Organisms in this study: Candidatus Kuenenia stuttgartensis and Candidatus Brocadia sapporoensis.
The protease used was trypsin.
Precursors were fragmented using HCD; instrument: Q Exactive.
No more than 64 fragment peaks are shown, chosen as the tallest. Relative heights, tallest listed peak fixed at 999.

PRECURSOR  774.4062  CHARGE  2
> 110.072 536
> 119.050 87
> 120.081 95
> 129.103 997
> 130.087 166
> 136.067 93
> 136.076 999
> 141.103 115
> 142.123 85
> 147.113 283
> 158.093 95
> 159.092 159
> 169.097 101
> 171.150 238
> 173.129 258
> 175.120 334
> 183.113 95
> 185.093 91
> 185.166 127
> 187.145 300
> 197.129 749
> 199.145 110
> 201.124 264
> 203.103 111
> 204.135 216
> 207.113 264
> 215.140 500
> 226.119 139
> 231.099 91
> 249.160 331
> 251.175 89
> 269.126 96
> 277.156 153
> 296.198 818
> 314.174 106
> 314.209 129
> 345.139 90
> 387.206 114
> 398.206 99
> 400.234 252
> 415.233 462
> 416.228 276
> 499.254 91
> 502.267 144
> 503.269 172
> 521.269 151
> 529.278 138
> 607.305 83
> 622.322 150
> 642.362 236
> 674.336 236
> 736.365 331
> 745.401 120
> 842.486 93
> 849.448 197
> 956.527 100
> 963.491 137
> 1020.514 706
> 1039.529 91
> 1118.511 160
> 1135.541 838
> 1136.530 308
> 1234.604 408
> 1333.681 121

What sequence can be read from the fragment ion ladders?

The precursor has m/z 774.4062 and charge 2+, which gives a neutral mass of 1546.798 Da.

The y ladder begins at 19.018 (water plus a proton) and is read from the C-terminus:
y1 175.120: +156.102 = R
y? 521.269: +346.149 = an unread stretch
y? 622.322: +101.053 = T
y? 736.365: +114.043 = N
y? 849.448: +113.083 = L/I
y? 963.491: +114.043 = N
y? 1020.514: +57.023 = G
y? 1135.541: +115.027 = D
y? 1234.604: +99.063 = V
y? 1333.681: +99.077 = V
Difference between MH+ and the last y ion: 214.12 = possibly L/I + T (order not shown)

b ions: N-terminus first, starting mass one proton (1.007):
b2 215.140: +214.133 = possibly L/I + T (order not shown)
b3 314.209: +99.069 = V

From these steps alone: [214.133 Da]VVDGNLNT[346.149 Da]R. Mass does not tell L from I, so L stands for either.

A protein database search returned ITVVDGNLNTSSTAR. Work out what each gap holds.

Gap 214.133 -> IT (214.132)
Gap 346.149 -> SSTA (346.149)
Its calculated mass is 1546.795 Da, and the precursor gives 1546.798.

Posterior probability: 0.99
Annotation: 158.09 y1-NH3, 171.15 int. VV-CO, 173.13 int. TV-CO, 175.12 y1, 183.11 int. TV-H2O, 187.15 a2, 197.13 b2-H2O, 199.15 int. VV, 201.12 int. TV, 215.14 b2, 296.20 b3-H2O, 314.17 int. VVD, 314.21 b3, 416.23 y4-H2O, 521.27 y5, 622.32 y6, 736.37 y7, 849.45 y8, 963.49 y9, 1020.51 y10, 1118.51 y11-NH3, 1135.54 y11, 1234.60 y12, 1333.68 y13